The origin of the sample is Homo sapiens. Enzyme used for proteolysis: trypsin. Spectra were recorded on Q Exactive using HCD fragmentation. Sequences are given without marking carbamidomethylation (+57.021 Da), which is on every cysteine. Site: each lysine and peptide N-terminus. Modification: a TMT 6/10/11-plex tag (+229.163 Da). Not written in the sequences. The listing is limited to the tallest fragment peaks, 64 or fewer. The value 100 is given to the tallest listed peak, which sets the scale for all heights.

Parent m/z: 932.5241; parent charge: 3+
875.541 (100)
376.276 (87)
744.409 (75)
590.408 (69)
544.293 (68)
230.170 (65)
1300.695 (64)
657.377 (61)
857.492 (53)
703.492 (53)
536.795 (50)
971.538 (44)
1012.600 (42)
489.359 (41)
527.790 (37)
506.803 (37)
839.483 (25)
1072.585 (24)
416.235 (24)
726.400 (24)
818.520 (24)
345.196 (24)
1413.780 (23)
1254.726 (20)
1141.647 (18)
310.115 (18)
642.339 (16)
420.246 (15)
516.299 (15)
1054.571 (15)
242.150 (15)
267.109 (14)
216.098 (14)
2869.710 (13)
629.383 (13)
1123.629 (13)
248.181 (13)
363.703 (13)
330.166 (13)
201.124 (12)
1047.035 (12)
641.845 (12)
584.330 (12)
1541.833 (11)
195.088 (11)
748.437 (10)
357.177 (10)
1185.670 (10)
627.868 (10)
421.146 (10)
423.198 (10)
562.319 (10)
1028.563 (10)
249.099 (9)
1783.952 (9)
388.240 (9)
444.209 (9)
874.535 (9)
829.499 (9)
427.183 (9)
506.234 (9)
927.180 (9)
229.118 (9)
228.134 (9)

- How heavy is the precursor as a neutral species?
  2794.550 Da, obtained as 3 × (m/z − 1.00728).

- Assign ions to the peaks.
  376.276: y1, 489.359: y2, 590.408: y3, 703.492: y4, 818.520: y5, 875.541: y6, 1012.600: y7, 506.803: y7^2, 1141.647: y8, 1254.726: y9, 627.868: y9^2, 748.437: y11^2, 345.196: b1, 416.235: b2, 544.293: b3, 657.377: b4, 744.409: b5, 857.492: b6, 971.538: b7, 1072.585: b8, 1185.670: b9, 1300.695: b10, 1413.780: b11, 1541.833: b12, 1783.952: b14, 1047.035: b17^2, 1123.629: y8-H2O, 562.319: y8-H2O^2, 726.400: b5-H2O, 839.483: b6-H2O, 1054.571: b8-H2O, 388.240: a2, 516.299: a3, 629.383: a4, 829.499: a6, 195.088: internal HG, 201.124: internal LS, 216.098: internal NT, 228.134: internal LN, 229.118: internal LD, 242.150: internal QL, 249.099: internal EH-H2O, 267.109: internal EH, 310.115: internal HGD, 330.166: internal TLD, 357.177: internal DLQ, 423.198: internal HGDI, 444.209: internal NTLD, 230.170: cleaved tag

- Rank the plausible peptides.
  DAQLSLNTLDLQLEHGDITLK
Estimated probability: 0.99

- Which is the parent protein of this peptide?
  N-acetylglucosamine-1-phosphotransferase subunits alpha/beta (GNPTAB, Q3T906), residues 706 to 726.

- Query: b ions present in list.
  b1, b2, b3, b4, b5, b6, b7, b8, b9, b10, b11, b12, b14 and b17.

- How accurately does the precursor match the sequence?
  Theory gives m/z 932.5233; the error is then +0.8 ppm.